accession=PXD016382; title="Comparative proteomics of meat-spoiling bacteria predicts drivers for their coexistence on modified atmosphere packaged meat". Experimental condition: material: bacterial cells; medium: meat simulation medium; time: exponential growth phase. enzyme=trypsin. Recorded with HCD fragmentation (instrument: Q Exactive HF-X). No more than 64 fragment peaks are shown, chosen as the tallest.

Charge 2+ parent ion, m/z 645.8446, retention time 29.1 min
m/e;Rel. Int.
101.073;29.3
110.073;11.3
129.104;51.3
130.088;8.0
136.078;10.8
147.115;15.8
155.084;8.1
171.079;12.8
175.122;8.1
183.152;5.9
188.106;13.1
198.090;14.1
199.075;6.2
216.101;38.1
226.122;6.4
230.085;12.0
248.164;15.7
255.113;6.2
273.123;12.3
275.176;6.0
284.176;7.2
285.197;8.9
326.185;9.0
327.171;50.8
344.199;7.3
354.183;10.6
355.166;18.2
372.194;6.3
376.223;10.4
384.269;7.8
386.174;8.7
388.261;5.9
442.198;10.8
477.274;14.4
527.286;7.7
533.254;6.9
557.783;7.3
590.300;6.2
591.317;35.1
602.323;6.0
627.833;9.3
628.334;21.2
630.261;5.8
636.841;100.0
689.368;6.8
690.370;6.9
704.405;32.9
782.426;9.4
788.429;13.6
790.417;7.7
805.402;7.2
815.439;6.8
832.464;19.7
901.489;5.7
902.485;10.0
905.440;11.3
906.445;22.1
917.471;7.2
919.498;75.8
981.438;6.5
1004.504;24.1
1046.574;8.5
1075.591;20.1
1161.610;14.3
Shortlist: {"QSGVSQLNTGATK": "confident"}
Mods: none
Formula: C52H91N17O21
Cleavages seen: 10 of 12
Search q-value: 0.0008
Observed mass: 1289.675 Da
Termini: one end was not made by the enzyme
Order taken from the database: Q1-S2, G10-A11
Interpreted peaks:
parent-H2O++: 636.841
y9+: 919.498
y1-H2O+: 129.104
b2+: 216.101
y6+: 591.317
y7+: 704.405
a1+: 101.073
y11+: 1075.591
y8+: 832.464
b4-NH3+: 355.166
y1+: 147.115
y2+: 248.164
y5+: 477.274
b2-H2O+: 198.090
a2+: 188.106
b3+: 273.123
b5-NH3+: 442.198
b4-H2O+: 354.183
y4+: 376.223
y1-NH3+: 130.088
a4+: 344.199
y8-NH3+: 815.439
b4+: 372.194
b2-NH3+: 199.075
b3-H2O+: 255.113
y9-H2O+: 901.489